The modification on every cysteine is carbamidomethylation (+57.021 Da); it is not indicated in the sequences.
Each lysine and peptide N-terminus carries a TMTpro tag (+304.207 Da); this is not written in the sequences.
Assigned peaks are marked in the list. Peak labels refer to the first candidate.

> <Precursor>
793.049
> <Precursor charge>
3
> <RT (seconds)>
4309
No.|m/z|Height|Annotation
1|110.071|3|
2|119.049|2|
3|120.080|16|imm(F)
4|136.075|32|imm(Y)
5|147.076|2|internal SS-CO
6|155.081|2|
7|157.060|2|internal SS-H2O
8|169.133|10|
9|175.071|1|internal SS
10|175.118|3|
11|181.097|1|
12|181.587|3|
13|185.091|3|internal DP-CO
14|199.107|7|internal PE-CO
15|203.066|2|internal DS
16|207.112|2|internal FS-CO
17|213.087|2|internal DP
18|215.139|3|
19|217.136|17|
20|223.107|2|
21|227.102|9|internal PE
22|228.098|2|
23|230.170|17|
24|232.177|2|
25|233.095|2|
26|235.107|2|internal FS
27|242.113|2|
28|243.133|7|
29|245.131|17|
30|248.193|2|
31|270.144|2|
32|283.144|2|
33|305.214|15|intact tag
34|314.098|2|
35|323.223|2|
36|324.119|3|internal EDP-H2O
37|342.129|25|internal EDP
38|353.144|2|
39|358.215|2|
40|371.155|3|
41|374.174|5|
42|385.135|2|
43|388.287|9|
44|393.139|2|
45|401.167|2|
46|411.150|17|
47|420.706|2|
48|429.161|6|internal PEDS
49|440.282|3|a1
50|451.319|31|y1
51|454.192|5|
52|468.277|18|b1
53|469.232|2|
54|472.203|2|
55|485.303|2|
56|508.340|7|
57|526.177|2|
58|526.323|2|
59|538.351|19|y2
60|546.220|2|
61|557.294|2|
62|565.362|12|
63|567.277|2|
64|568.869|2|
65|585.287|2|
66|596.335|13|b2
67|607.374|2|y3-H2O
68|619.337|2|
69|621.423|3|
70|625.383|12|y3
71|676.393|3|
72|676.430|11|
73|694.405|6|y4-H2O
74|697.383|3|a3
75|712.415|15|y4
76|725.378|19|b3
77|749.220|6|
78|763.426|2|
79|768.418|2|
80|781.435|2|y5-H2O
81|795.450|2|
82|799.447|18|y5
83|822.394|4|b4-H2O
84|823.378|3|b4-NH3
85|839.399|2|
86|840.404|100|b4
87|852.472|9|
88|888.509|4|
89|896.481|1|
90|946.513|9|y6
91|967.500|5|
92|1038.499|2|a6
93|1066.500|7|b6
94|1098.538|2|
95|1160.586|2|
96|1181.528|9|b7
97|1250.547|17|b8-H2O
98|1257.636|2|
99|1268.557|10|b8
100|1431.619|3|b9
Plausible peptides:
1) YQEDPEDSYFSSSSK (confidence 99%)
Modified residues: only the fixed ones
Theoretical neutral mass: 2376.1254 Da
Bond coverage: 13 of 14
Source protein: ADP-ribosylation factor GTPase-activating protein 3 (Arfgap3, Q9D8S3)
Residues: 341-355
Protein's organism: Mus musculus

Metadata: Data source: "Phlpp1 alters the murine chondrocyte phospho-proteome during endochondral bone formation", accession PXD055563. The sample originates from Mus musculus. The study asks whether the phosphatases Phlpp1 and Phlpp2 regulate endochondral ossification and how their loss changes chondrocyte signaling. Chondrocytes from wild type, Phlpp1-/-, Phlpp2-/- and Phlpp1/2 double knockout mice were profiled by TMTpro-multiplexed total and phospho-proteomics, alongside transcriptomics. Conditions of this sample: material: chondrocytes; extract: total protein (unenriched); fraction: 05. Proteolysis was carried out with trypsin. The instrument was Orbitrap Fusion Lumos.